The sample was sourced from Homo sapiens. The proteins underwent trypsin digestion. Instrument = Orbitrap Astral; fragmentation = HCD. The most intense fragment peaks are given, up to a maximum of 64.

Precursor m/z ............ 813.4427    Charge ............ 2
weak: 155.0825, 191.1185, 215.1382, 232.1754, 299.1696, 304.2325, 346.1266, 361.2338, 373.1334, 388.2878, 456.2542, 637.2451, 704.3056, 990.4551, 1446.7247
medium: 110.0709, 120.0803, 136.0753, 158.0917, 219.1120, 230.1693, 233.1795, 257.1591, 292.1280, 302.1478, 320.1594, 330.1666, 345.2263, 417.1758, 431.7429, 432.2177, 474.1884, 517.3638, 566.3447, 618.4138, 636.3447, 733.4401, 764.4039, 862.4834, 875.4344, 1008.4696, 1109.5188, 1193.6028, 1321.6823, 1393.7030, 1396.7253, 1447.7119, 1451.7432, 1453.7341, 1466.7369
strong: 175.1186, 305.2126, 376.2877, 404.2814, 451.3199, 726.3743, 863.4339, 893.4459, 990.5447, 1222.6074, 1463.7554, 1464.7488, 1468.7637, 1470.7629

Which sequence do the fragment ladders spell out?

Precursor record: m/z 813.4427 | charge 2+ | neutral mass 1624.871 Da.

The y ions, taken from the C-terminus, build up from water plus a proton (19.018):
y1 175.1186: +156.1008 = R
y3 345.2263: +170.1077 = a gap that could be A + V, or G + L/I
y5 636.3447: +291.1184 = a gap that could be Q + Y
y6 764.4039: +128.0592 = Q
y7 893.4459: +129.0420 = E
y8 1008.4696: +115.0237 = D
y9 1109.5188: +101.0492 = T
y10 1222.6074: +113.0886 = L/I
Beyond the last y ion, up to the whole peptide (MH+): 403.27 = V with the terminal +304.21

b series | from N-terminus | start H+ (1.007):
b1 404.2814: +403.2741 = V with the terminal +304.21
b2 517.3638: +113.0824 = L/I
b3 618.4138: +101.0500 = T
b4 733.4401: +115.0263 = D
b5 862.4834: +129.0433 = E
b6 990.5447: +128.0613 = Q

That gives [TMTpro]-VLTDEQ{291.1184}{170.1077}R; these steps do not settle the rest. Leu and Ile weigh the same, so both are written L.

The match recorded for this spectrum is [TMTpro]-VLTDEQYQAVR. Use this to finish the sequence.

YQ weighs 291.122, for the gap of 291.1184.
AV weighs 170.106, for the gap of 170.1077.
The whole peptide comes to 1624.875 Da, against 1624.871 measured.

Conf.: confident, 99%
Matched peaks: 136.0753 (imm(Y)), 158.0917 (y1-NH3), 175.1186 (y1), 215.1382 (internal-LT), 257.1591 (y2-NH3), 292.1280 (internal-QY), 299.1696 (internal-QAV), 305.2126 (tag ion), 330.1666 (internal-LTD), 345.2263 (y3), 346.1266 (internal-TDE), 373.1334 (internal-DEQ), 376.2877 (a1), 404.2814 (b1), 456.2542 (y4-NH3), 517.3638 (b2), 618.4138 (b3), 636.3447 (y5), 733.4401 (b4), 764.4039 (y6), 862.4834 (b5), 875.4344 (y7-H2O), 893.4459 (y7), 990.4551 (y8-H2O), 990.5447 (b6), 1008.4696 (y8), 1109.5188 (y9), 1222.6074 (y10)